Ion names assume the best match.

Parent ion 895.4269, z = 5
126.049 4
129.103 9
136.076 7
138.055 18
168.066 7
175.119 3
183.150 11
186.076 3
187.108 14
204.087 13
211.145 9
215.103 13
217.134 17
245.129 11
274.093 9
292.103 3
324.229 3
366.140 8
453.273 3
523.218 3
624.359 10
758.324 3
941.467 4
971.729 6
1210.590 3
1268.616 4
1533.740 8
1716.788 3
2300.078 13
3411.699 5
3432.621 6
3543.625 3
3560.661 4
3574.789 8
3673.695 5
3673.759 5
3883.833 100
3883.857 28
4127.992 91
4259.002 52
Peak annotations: y1 +R = 175.12 | y5 = 624.36 | y8 +AMD = 941.47 | y11 +AQQ = 1268.62 | y13 +HQ = 1533.74 | y19 = 2300.08 | y29 = 3560.66 | y30 +L = 3673.70 | y32 +PL = 3883.86 | y34 +PF = 4127.99 | y35 +M = 4259.00 | b2 +N[Deamidated]V = 215.10 | y29-NH3 = 3543.63 | a2 = 187.11 | internal PL-CO = 183.15 | internal PL = 211.15 | internal PF-CO = 217.13 | internal PF = 245.13 | internal PLL = 324.23 | internal PLLE = 453.27 | internal PFYD = 523.22 | internal PFNFHD = 758.32 | Imm-Y = 136.08
Leading candidate: N[Deamidated]VMPFPLLEPFNFHDVFQPFYDMIHQAQQAMDAHLQR
Conf.: 85%
Not ruled out: something else 15%
Chemical formula: C206H294N52O55S3
Monoisotopic mass: 4472.0969 Da
Precursor error: +0.3 ppm
Backbone bonds with an ion: 11 of 36

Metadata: The proteins underwent trypsin digestion. MS used: Q Exactive.